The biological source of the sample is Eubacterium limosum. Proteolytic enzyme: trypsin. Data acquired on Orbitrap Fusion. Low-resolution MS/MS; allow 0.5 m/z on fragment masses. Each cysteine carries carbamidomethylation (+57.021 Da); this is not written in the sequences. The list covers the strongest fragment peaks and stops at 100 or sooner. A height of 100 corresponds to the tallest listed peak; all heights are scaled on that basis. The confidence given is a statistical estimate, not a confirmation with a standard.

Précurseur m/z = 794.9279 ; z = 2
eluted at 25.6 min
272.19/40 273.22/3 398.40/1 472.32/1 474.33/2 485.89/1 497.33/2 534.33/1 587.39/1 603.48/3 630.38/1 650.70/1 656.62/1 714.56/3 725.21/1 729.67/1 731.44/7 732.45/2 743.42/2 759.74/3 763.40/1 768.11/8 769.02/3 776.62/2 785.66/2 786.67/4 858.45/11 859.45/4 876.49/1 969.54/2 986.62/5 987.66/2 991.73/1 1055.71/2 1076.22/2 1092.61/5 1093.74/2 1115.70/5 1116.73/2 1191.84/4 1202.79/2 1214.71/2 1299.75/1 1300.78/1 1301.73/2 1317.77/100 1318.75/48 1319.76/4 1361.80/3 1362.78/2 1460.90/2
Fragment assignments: 272.19 = y2 +PR | 534.33 = y4 +FD | 858.45 = y7 +PQV | 986.62 = y8 +Q | 1115.70 = y9 +E | 1361.80 = y11 +FV | 474.33 = b4 | 603.48 = b5 +E | 731.44 = b6 +Q | 1055.71 = b9 +PQV | 1317.77 = b11 +FD | 714.56 = b6-NH3 | 1299.75 = b11-H2O | 732.45 = b6 M+1 | 859.45 = y7 M+1 | 987.66 = y8 M+1 | 1116.73 = y9 M+1 | 1318.75 = b11 M+1 | 1362.78 = y11 M+1
Top hit: KVFVEQPQVFDPR (99%)
Elemental formula: C74H113N19O20 | Mass error: +0.2 ppm | Matched intensity: 78% | Cleavages seen: 6 of 12 | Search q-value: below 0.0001 | Residues the ladder does not order: K1-V2, F3-V4, P7-V9, F10-D11, P12-R13